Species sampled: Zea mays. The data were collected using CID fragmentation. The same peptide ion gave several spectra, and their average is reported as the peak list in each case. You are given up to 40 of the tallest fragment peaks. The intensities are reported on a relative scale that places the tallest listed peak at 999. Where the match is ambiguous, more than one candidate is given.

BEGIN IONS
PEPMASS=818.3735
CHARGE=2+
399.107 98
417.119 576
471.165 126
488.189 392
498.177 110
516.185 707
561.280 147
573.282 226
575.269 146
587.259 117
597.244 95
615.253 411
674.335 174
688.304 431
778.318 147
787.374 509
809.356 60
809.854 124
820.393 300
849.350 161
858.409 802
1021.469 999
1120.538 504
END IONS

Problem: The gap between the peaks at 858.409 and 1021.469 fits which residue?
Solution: The gap amounts to 163.060; the matching residue is tyrosine (Y) at residue mass 163.063.

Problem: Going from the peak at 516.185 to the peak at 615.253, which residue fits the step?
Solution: The gap is 99.068, which matches valine (V), residue mass 99.068.

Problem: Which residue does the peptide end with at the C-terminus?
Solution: The residue is arginine (R).

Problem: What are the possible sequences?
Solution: DGEDVVYAVDFNHR - confident, 99%

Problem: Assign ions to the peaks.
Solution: 573.282 = y4, 688.304 = y5 +D, 787.374 = y6 +V, 858.409 = y7 +A, 1021.469 = y8 +Y, 1120.538 = y9 +V, 417.119 = b4, 516.185 = b5 +V, 615.253 = b6 +V, 778.318 = b7 +Y, 849.350 = b8 +A, 399.107 = b4-H2O, 498.177 = b5-H2O, 597.244 = b6-H2O, 488.189 = a5, 587.259 = a6, 809.356 = precursor-H2O++, 809.854 = precursor-NH3++

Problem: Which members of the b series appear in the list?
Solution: b4, b5, b6, b7 and b8.

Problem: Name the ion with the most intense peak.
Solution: m/z 1021.469: y8, the last 8 residues (YAVDFNHR), charge 1+.

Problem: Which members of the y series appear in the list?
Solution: y4, y5, y6, y7, y8 and y9.

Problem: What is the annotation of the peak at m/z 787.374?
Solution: The ion observed at m/z 787.374 is y6. It represents the last 6 residues (VDFNHR), charge 1+.